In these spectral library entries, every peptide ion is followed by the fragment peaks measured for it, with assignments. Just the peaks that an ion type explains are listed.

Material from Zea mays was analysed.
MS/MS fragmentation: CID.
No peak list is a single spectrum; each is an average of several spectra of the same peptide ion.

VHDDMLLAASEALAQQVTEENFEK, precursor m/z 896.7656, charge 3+
276.1500 11 y(2)
423.2168 18 y(3)
448.2138 11 b(8)++
483.7307 14 b(9)++
518.2414 10 b(10)-H2O++
527.2461 11 b(10)++
537.2580 36 y(4)
562.2571 11 y(9)++
582.7618 36 b(11)-H2O++
591.7669 27 b(11)++
617.7778 12 y(10)-NH3++
626.2858 26 y(10)++
627.2855 100 b(12)++
653.2930 11 y(11)-NH3++
661.8045 21 y(11)++
666.2985 44 y(5)
683.8267 66 b(13)++
711.3028 24 b(6)
718.3459 15 y(12)++
719.3451 56 b(14)++
783.3731 28 b(15)++
795.3402 46 y(6)
824.3849 37 b(7)
847.4023 49 b(16)++
878.3755 10 y(7)-H2O
890.7493 11 prec-H2O+++
891.0815 22 prec-NH3+++
947.4583 19 b(18)++
966.4576 31 b(9)
995.4537 70 y(8)
1011.9785 11 b(19)++
1053.4884 10 b(10)
1076.5001 13 b(20)++
1123.5109 48 y(9)
1234.5444 11 y(10)-NH3
1251.5673 36 y(10)
1253.5682 31 b(12)
1322.6052 26 y(11)
Estimated probability: 0.99